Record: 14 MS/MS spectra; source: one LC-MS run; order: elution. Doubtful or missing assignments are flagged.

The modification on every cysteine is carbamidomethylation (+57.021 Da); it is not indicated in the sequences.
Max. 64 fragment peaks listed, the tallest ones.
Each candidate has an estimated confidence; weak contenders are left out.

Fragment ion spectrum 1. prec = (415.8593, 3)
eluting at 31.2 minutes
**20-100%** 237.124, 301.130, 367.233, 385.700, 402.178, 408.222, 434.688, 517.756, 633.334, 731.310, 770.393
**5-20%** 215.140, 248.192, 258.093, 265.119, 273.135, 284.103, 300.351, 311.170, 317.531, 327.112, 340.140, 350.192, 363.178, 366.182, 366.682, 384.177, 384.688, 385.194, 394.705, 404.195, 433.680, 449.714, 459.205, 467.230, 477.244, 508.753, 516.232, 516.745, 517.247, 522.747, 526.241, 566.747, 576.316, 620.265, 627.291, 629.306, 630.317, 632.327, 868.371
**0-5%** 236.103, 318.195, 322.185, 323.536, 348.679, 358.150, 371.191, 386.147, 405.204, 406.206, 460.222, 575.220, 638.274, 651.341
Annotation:
311.170  y2
408.222  y3
575.220  y4
731.310  y6
868.371  y7
434.688  y7++
566.747  y9++
215.140  b2
477.244  y4-H3PO4
576.316  y5-H3PO4
633.334  y6-H3PO4
770.393  y7-H3PO4
385.700  y7-H3PO4++
467.230  y8-H3PO4++
517.756  y9-H3PO4++
459.205  b8-H2O++
237.124  TY-CO internal
258.093  PC internal
265.119  TY internal
273.135  YH-CO internal
301.130  YH internal
358.150  YHG internal
402.178  TYH internal
Best hit: LTYHGVS[Phospho]PCK[Label:2H(4)] (confidence 99%)
PTMs: phosphorylation on S7 and a SILAC label on K10
Source protein: E3 ubiquitin-protein ligase RNF14 (RNF14, Q9UBS8)

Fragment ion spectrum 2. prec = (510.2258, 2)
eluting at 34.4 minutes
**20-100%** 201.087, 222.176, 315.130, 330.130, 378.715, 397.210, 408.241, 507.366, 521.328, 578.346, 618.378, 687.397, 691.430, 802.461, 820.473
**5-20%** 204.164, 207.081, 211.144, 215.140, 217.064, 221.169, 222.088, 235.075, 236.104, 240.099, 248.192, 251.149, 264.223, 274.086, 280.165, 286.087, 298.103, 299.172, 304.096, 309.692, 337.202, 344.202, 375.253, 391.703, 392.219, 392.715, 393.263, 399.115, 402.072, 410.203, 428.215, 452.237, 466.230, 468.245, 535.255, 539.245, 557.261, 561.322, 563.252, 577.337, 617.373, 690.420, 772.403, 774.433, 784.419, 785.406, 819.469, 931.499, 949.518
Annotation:
222.176  y2
337.202  y3
408.241  y4
521.328  y5
618.378  y6
309.692  y6++
235.075  b2
402.072  b3
204.164  y2-H2O
687.397  y7-H3PO4
344.202  y7-H3PO4++
774.433  y8-H3PO4
217.064  b2-H2O
304.096  b3-H3PO4
207.081  a2
397.210  PLAD internal
468.245  PLADA internal
Best hit: M[Oxidation]SS[Phospho]PLADAK[Label:2H(4)] (confidence 98%)
PTMs: oxidation on M1, phosphorylation on S3 and a SILAC label on K9
Source protein: Nuclear pore complex protein Nup153 (NUP153, P49790)

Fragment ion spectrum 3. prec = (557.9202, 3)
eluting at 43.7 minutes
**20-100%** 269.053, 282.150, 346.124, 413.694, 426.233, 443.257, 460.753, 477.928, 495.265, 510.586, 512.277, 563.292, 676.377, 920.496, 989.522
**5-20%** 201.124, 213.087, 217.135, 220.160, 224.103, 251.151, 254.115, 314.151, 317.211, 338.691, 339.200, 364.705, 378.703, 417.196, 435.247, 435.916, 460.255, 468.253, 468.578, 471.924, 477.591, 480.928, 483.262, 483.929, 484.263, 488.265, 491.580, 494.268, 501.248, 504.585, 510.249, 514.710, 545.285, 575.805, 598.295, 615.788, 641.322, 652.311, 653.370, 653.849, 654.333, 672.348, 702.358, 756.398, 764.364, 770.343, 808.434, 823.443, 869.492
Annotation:
339.200  y3
426.233  y4
563.292  y5
282.150  y5++
676.377  y6
338.691  y6++
823.443  y7
920.496  y8
460.753  y8++
702.358  y12++
269.053  b2
545.285  y5-H2O
989.522  y9-H3PO4
495.265  y9-H3PO4++
653.370  y12-H3PO4++
317.211  PSK[Label:2H(4)] internal
Best hit: TS[Phospho]PSK[Label:2H(4)]S[Phospho]PFLHSGMK[Label:2H(4)] (confidence 90%) or T[Phospho]SPSK[Label:2H(4)]S[Phospho]PFLHSGMK[Label:2H(4)] (confidence 5%)
Too few site-determining ions to place the modification firmly.
PTMs: phosphorylation on S2, a SILAC label on K5, phosphorylation on S6 and a SILAC label on K14
Source protein: AT-rich interactive domain-containing protein 1A (ARID1A, O14497)

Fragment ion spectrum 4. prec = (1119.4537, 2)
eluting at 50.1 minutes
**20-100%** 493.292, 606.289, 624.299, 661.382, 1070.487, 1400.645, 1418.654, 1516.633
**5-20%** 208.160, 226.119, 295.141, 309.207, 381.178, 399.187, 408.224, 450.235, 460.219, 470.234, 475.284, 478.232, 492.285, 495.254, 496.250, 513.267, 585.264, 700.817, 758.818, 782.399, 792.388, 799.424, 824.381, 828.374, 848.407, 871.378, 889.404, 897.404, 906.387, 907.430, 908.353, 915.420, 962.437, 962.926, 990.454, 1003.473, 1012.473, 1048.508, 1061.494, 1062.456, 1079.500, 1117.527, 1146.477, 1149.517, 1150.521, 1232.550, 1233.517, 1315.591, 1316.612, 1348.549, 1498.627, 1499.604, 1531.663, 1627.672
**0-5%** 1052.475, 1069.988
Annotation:
208.160  y2
309.207  y3
493.292  y5
661.382  y7
828.374  y8
915.420  y9
1146.477  y11
1233.517  y12
1348.549  y13
1516.633  y15
758.818  y15++
871.378  y17++
475.284  y5-H2O
897.404  y9-H2O
1048.508  y11-H3PO4
1418.654  y15-H3PO4
1498.627  y15-H2O
1499.604  y15-NH3
1627.672  y16-NH3
962.437  y19-H3PO4++
399.187  b4-H3PO4
496.250  b5-H3PO4
624.299  b6-H3PO4
792.388  b8-H3PO4
907.430  b9-H3PO4
226.119  PQ internal
Best hit: ESIS[Phospho]PQPADSACSS[Phospho]PAPSTGK[Label:2H(4)] (confidence 80%) or ES[Phospho]ISPQPADSACSS[Phospho]PAPSTGK[Label:2H(4)] (confidence 10%) or ESIS[Phospho]PQPADSACS[Phospho]SPAPSTGK[Label:2H(4)] (confidence 5%)
Too few site-determining ions to place the modification firmly.
Source protein: Sentrin-specific protease 6 (SENP6, Q9GZR1)

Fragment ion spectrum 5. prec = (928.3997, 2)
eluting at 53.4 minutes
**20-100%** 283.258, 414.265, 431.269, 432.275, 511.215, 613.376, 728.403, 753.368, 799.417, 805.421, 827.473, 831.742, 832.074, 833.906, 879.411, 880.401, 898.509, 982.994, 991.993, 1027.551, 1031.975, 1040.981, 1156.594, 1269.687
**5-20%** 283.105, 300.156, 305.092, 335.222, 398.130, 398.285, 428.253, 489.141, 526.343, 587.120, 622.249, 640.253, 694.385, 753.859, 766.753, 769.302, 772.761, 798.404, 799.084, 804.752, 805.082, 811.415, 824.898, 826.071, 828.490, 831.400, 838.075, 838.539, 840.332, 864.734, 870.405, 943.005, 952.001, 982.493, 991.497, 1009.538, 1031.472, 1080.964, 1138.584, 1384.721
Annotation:
283.258  y2
398.285  y3
526.343  y5
613.376  y6
728.403  y7
827.473  y8
898.509  y9
1027.551  y10
1156.594  y11
1269.687  y12
305.092  b3
587.120  b5
1009.538  y10-H2O
1138.584  y11-H2O
489.141  b5-H3PO4
879.411  prec-H3PO4++
300.156  EAV internal
Best hit: SGCS[Phospho]DLEEAVDSGADK[Label:2H(4)]K[Label:2H(4)] (confidence 95%) or S[Phospho]GCSDLEEAVDSGADK[Label:2H(4)]K[Label:2H(4)] (confidence 5%)
Too few site-determining ions to place the modification firmly.
PTMs: phosphorylation on S4, a SILAC label on K16 and a SILAC label on K17
Source protein: Golgi-specific brefeldin A-resistance guanine nucleotide exchange factor 1 (GBF1, Q92538)

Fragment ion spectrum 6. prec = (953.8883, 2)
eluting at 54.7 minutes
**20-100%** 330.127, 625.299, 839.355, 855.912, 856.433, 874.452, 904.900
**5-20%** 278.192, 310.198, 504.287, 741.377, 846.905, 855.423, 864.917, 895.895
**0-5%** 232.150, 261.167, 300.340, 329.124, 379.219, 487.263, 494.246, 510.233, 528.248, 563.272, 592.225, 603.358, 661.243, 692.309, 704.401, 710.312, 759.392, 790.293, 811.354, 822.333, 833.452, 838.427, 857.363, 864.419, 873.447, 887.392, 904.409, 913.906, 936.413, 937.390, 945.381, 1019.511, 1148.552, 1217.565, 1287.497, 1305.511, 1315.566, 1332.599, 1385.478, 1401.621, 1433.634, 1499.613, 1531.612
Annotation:
278.192  y2
504.287  y4
603.358  y5
704.401  y6
833.452  y7
1019.511  y9
1148.552  y10
1315.566  y11
310.198  b2
592.225  b4
261.167  y2-NH3
487.263  y4-NH3
1217.565  y11-H3PO4
1332.599  y12-H3PO4
1499.613  y13-H3PO4
379.219  b3-H3PO4
494.246  b4-H3PO4
661.243  b5-H3PO4
790.293  b6-H3PO4
1305.511  b11-H3PO4
1385.478  b11-H2O
1531.612  b13-H3PO4
904.900  prec-H3PO4++
945.381  prec-NH3++
Best hit: R[Label:13C(6)]FS[Phospho]DS[Phospho]EGEETVPEPR[Label:13C(6)] (confidence 99%)
PTMs: a heavy SILAC label on R1, phosphorylation on S3, phosphorylation on S5 and a heavy SILAC label on R15
Source protein: Battenin (CLN3, Q13286)

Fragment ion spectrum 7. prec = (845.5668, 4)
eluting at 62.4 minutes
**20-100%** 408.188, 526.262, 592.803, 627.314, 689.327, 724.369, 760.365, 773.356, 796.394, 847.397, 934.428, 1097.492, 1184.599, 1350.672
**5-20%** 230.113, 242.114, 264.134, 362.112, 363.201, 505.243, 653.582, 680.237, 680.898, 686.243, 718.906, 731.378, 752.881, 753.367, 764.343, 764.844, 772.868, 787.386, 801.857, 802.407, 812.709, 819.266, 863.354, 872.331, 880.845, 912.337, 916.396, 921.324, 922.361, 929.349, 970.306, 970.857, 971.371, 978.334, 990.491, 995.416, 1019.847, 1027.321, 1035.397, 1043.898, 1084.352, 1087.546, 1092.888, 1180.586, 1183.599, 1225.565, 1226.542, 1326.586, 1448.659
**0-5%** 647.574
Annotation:
363.201  y3
526.262  y4
689.327  y5
760.365  y6
847.397  y7
934.428  y8
1097.492  y9
1225.565  y10
1326.586  y11
970.306  b14++
1027.321  b15++
718.906  b16+++
1226.542  y20-H2O++
921.324  b14-H3PO4++
978.334  b15-H3PO4++
1092.888  b17-H3PO4++
362.112  NCS internal
Best hit: S[Phospho]RS[Phospho]HS[Phospho]DNDRPNCSWNTQYSSAYYTSR (confidence 35%) or S[Phospho]RS[Phospho]HSDNDRPNCS[Phospho]WNTQYSSAYYTSR (confidence 15%) or SRS[Phospho]HS[Phospho]DNDRPNCS[Phospho]WNTQYSSAYYTSR (confidence 15%) or S[Phospho]RSHS[Phospho]DNDRPNCS[Phospho]WNTQYSSAYYTSR (confidence 15%) or another sequence or form (confidence 20%)
Too few site-determining ions to place the modification firmly.
Source protein: Isoform 3 of Serine/arginine-rich splicing factor 10 (SRSF10, O75494-3)

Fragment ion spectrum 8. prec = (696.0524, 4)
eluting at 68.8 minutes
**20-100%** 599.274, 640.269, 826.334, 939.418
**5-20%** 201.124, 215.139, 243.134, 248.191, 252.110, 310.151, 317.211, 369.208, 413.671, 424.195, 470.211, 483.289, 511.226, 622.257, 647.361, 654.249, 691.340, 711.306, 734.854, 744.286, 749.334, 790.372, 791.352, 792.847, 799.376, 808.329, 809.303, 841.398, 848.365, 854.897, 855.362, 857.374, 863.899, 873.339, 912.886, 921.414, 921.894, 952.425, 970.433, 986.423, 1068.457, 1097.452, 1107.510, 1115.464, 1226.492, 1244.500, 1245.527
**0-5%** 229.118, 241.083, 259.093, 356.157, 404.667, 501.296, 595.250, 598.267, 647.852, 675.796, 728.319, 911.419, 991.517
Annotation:
248.191  y2
599.274  y5
728.319  y6
841.398  y7
970.433  y8
1107.510  y9
675.796  y11++
749.334  y12++
792.847  y13++
857.374  y14++
921.894  y15++
310.151  b3
424.195  b4
511.226  b5
640.269  b6
711.306  b7
356.157  b7++
826.334  b8
413.671  b8++
939.418  b9
470.211  b9++
1068.457  b10
317.211  y3-H3PO4
501.296  y5-H3PO4
952.425  y8-H2O
848.365  y14-H2O++
912.886  y15-H2O++
622.257  b6-H2O
808.329  b8-H2O
809.303  b8-NH3
404.667  b8-H2O++
921.414  b9-H2O
911.419  a9
201.124  DL-CO internal
215.139  LE-CO internal
229.118  DL internal
241.083  EE-H2O internal
243.134  LE internal
252.110  HN internal
259.093  EE internal
Best hit: TAHNSEADLEESFNEHELEPSS[Phospho]PK[Label:2H(4)] (confidence 95%) or TAHNSEADLEESFNEHELEPS[Phospho]SPK[Label:2H(4)] (confidence 5%)
Too few site-determining ions to place the modification firmly.
PTMs: phosphorylation on S22 and a SILAC label on K24
Source protein: PHD finger protein 6 (PHF6, Q8IWS0)

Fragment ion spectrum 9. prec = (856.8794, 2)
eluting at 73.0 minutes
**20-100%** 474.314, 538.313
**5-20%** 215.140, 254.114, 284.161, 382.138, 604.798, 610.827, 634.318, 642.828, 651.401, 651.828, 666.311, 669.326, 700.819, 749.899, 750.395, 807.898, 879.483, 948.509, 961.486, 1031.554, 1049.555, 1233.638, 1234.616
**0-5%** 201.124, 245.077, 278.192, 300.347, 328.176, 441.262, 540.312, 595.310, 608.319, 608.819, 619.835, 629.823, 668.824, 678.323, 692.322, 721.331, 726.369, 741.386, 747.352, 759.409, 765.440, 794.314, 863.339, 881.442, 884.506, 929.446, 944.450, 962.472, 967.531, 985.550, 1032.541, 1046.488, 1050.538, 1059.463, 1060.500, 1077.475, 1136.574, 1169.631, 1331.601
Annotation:
328.176  y2
441.262  y3
538.313  y4
651.401  y5
765.440  y6
879.483  y7
1046.488  y8
666.311  y11++
215.140  b2
382.138  b3
474.314  y4-CH4SO
948.509  y8-H3PO4
1049.555  y9-H3PO4
1233.638  y11-H3PO4
700.819  y12-H3PO4++
284.161  b3-H3PO4
Best hit: TIS[Phospho]PSTS[Phospho]NNIPLM[Oxidation]R[Label:13C(6)] (confidence 98%)
PTMs: phosphorylation on S3, phosphorylation on S7, oxidation on M13 and a heavy SILAC label on R14

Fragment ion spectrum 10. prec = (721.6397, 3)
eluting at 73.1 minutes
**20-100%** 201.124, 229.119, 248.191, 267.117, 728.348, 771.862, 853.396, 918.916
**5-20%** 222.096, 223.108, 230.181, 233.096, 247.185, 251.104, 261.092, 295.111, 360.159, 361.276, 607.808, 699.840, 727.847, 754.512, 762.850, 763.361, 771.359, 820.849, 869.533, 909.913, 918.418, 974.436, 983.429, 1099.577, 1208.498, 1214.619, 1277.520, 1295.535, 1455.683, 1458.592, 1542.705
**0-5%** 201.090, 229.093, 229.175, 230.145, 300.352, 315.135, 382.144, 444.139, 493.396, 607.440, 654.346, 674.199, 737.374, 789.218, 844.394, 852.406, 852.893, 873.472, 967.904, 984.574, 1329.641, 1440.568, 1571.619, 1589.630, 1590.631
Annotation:
248.191  y2
361.276  y3
493.396  y4
607.440  y5
754.512  y6
869.533  y7
984.574  y8
1099.577  y9
1214.619  y10
607.808  y10++
1329.641  y11
820.849  y14++
967.904  y16++
229.119  b2
360.159  b3
230.181  y2-H2O
699.840  y12-H3PO4++
1455.683  y13-H3PO4
728.348  y13-H3PO4++
1542.705  y14-H3PO4
771.862  y14-H3PO4++
853.396  y15-H3PO4++
918.916  y16-H3PO4++
983.429  y17-H3PO4++
201.124  a2
223.108  YS-CO internal
233.096  EM-CO internal
251.104  YS internal
261.092  EM internal
267.117  MY-CO internal
295.111  MY internal
382.144  MYS internal
Best hit: VEMYSGS[Phospho]DDDDDFNK[Label:2H(4)]LPK[Label:2H(4)] (confidence 99%)
PTMs: phosphorylation on S7, a SILAC label on K15 and a SILAC label on K18
Source protein: Eukaryotic translation initiation factor 5B (EIF5B, O60841)

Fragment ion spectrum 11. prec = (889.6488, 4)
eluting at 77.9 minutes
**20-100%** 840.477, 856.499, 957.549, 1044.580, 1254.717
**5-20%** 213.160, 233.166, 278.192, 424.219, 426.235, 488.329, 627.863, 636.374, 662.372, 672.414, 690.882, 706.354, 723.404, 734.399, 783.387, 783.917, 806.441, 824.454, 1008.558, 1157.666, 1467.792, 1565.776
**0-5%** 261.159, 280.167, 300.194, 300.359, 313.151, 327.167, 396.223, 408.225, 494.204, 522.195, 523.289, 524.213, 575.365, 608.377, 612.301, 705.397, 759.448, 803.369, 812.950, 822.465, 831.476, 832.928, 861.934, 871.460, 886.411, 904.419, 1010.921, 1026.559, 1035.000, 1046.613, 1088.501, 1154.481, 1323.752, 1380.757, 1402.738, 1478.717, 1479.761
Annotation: no assignments
Best hit: unknown

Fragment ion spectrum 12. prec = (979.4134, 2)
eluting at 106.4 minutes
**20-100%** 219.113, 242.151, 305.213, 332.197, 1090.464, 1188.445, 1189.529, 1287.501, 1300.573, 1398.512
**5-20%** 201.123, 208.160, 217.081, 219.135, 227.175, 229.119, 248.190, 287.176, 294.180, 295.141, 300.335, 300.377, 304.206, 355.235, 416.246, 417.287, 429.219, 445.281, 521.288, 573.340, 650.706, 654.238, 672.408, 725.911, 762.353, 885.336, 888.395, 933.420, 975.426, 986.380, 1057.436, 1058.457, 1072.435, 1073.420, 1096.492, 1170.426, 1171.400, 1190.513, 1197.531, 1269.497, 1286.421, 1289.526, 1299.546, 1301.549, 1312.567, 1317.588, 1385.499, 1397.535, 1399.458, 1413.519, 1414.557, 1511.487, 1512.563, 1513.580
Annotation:
208.160  y2
305.213  y3
521.288  y5
1171.400  y11
1286.421  y12
219.113  b2
332.197  b3
445.281  b4
573.340  b5
672.408  b6
416.246  y4-H2O
762.353  y8-H3PO4
986.380  y10-H3PO4
1073.420  y11-H3PO4
1188.445  y12-H3PO4
1287.501  y13-H3PO4
304.206  a3
417.287  a4
217.081  SE internal
227.175  LL internal
242.151  LQ internal
355.235  LLQ internal
Best hit: FALLQVDSGS[Phospho]GS[Phospho]DSEPGK[Label:2H(4)] (confidence 85%) or FALLQVDS[Phospho]GSGS[Phospho]DSEPGK[Label:2H(4)] (confidence 10%)
Too few site-determining ions to place the modification firmly.
PTMs: phosphorylation on S10, phosphorylation on S12 and a SILAC label on K18
Source protein: G kinase-anchoring protein 1 (GKAP1, Q5VSY0)

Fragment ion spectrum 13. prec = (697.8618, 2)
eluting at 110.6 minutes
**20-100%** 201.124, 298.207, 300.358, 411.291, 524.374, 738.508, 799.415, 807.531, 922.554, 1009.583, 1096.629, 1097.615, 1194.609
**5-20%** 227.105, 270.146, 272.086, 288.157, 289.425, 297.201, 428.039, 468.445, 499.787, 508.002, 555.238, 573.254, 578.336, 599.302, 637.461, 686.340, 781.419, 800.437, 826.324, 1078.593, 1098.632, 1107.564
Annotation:
298.207  y2
411.291  y3
524.374  y4
637.461  y5
738.508  y6
1107.564  y9
1194.609  y10
201.124  b2
288.157  b3
807.531  y7-H3PO4
922.554  y8-H3PO4
1009.583  y9-H3PO4
1096.629  y10-H3PO4
270.146  b3-H2O
Best hit: SLSSDS[Phospho]TLLLFK[Label:2H(4)] (confidence 98%)
PTMs: phosphorylation on S6 and a SILAC label on K12
Source protein: Claspin (CLSPN, Q9HAW4)

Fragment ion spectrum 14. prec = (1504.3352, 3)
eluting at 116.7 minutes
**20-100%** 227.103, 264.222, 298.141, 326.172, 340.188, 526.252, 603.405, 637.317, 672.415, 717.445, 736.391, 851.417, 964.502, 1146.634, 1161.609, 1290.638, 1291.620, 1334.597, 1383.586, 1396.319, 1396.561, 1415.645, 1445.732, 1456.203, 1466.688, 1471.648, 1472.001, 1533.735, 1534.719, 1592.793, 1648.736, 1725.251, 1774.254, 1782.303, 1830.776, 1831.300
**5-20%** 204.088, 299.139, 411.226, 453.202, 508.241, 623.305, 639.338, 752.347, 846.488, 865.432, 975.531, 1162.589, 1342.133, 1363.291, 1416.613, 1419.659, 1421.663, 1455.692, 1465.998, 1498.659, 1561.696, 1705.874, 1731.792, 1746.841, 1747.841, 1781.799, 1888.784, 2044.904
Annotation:
264.222  y2
603.405  y5
717.445  y6
846.488  y7
975.531  y8
1161.609  y10
1290.638  y11
1419.659  y12
1533.735  y13
1648.736  y14
1774.254  y31++
1830.776  y32++
2044.904  y36++
326.172  b3
623.305  b6
736.391  b7
851.417  b8
964.502  b9
1291.620  b12
1746.841  b16
637.317  y11-NH3++
1731.792  y15-H2O
1561.696  y28-H3PO4++
1725.251  y31-H3PO4++
1781.799  y32-H3PO4++
1888.784  b34-H2O++
1471.648  prec-H3PO4+++
1498.659  prec-NH3+++
227.103  PE internal
298.141  PEA internal
340.188  PLE internal
411.226  PEAL internal
453.202  PEPE internal
526.252  PEALD internal
639.338  PEALDL internal
1747.841  b16 isotope
1782.303  y32-H3PO4++ isotope
Best hit: VPEPEALDLPDDLNLDS[Phospho]EDK[Label:2H(4)]NGGEDTDNEEGEEENPLEIK[Label:2H(4)] (confidence 60%) or VPEPEALDLPDDLNLDSEDK[Label:2H(4)]NGGEDT[Phospho]DNEEGEEENPLEIK[Label:2H(4)] (confidence 25%)
Too few site-determining ions to place the modification firmly.
Source protein: Midasin (MDN1, Q9NU22)

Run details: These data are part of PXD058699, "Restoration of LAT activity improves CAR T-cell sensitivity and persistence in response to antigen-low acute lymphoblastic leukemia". Taxonomy: Homo sapiens. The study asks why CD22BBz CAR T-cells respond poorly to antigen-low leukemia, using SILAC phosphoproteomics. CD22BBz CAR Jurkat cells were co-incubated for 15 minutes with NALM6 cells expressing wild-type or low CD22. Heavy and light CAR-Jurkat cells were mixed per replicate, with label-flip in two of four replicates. Experimental condition: strain: Jurkat (CD22BBz CAR clone) co-incubated with NALM6; material: cells; time: 15 min co-incubation; extract: phosphopeptides (TiO2 and Fe-NTA enrichment); fraction: high pH fraction 6. The proteins had been digested by trypsin. Instrument: Q Exactive HF-X; fragmentation: HCD.